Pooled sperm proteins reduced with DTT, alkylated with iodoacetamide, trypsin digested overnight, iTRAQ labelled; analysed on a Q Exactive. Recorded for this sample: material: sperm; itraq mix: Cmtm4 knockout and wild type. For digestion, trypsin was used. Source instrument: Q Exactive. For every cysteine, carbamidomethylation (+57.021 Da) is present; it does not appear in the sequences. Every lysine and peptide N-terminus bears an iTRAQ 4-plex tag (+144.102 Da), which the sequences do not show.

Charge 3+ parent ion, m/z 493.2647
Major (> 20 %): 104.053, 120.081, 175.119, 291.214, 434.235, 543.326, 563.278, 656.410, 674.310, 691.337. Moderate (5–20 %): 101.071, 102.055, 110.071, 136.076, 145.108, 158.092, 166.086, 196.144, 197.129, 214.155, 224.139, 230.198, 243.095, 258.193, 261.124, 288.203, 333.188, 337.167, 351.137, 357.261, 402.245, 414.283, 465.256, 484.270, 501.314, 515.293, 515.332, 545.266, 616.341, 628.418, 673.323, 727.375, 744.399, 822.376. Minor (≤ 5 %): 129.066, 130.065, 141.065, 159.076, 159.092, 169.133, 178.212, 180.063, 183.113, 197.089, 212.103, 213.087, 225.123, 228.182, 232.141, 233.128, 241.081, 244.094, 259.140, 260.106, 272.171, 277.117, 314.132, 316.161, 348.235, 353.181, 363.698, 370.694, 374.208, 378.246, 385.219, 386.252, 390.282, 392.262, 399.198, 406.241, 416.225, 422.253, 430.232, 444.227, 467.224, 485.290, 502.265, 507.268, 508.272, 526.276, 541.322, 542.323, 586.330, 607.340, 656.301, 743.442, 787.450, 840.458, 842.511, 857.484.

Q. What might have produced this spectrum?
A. LVGEIMQETGTR
Estimated confidence: 99%

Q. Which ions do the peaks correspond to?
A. 101.071: imm. Q | 102.055: imm. E | 104.053: imm. M | 141.065: TG-H2O internal | 145.108: whole tag | 158.092: y1-NH3 | 159.076: TG internal | 175.119: y1 | 230.198: a1 | 258.193: b1 | 259.140: y2-NH3 | 260.106: MQ internal | 316.161: y3-NH3 | 333.188: y3 | 337.167: y6-H2O++ | 357.261: b2 | 414.283: b3 | 416.225: y4-H2O | 434.235: y4 | 515.332: a4 | 543.326: b4 | 545.266: y5-H2O | 563.278: y5 | 628.418: a5 | 656.410: b5 | 673.323: y6-H2O | 674.310: y6-NH3 | 691.337: y6 | 787.450: b6 | 822.376: y7

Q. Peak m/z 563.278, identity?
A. The peak at m/z 563.278 comes from y5, that is, the last 5 residues (ETGTR), charge 1+.